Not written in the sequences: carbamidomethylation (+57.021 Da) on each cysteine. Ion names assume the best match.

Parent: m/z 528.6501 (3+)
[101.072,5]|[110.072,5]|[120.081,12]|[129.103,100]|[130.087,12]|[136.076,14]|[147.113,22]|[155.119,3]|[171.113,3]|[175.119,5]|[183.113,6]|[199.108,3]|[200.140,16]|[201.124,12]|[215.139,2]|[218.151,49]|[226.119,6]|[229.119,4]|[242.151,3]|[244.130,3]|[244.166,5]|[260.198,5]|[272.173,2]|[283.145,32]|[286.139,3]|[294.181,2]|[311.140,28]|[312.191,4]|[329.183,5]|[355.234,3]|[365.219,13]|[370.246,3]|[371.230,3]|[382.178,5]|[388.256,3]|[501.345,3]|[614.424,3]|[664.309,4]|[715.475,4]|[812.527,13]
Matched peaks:
  147.113 y1
  260.198 y2
  388.256 y3
  501.345 y4
  614.424 y5
  715.475 y6
  812.527 y7
  200.140 b2
  329.183 b3
  129.103 y1-H2O
  130.087 y1-NH3
  370.246 y3-H2O
  371.230 y3-NH3
  183.113 b2-NH3
  294.181 int. PTL-H2O
  312.191 int. PTL
  355.234 int. LIQ
  101.072 immonium Q
Proposed peptides:
1. AKEVTDKPTLIQLK - very high, 99%
PTMs: none
Molecular formula: C71H126N18O22
Monoisotopic mass: 1582.9294 Da
Precursor error: -0.6 ppm
Explained intensity: 49%
Backbone bonds with an ion: 9 of 13
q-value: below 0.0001
From protein: Transketolase (NCU01328, F5HDV2)
Precursor neutral mass: 1582.928 Da

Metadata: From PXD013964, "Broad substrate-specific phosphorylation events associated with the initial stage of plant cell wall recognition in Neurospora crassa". Material from Neurospora crassa was analysed. Experimental condition: strain: FGSC 2489; genotype: wild type; medium: Vogel's salts, pre-grown on 2% sucrose; treatment: D-xylose; dose: 2 mM; time: 2 minute. Peptides were generated by digestion with trypsin. MS/MS acquired on Q Exactive.